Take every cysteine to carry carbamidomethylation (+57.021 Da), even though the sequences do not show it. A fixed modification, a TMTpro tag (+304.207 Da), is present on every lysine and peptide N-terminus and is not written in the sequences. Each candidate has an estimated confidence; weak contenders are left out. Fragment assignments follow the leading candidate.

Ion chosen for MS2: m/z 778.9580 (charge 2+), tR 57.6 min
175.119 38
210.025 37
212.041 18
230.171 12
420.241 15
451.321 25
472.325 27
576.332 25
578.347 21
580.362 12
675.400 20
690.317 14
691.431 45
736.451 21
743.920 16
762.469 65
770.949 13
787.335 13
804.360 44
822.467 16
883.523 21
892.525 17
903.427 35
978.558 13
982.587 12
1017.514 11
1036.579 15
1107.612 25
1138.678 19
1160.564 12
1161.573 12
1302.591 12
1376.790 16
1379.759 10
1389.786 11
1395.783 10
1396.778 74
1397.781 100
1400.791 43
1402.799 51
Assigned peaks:
m/z 175.119: y1 +R
m/z 472.325: y4 +LAL
m/z 1138.678: y10
Match: NVLQNPDLALR - low

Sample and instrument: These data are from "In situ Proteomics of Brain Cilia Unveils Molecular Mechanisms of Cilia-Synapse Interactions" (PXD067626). Organism: Mus musculus. The sample: extract: streptavidin-enriched biotinylated proteins; fraction: fraction 7. Enzyme: trypsin. Dissociation method: HCD.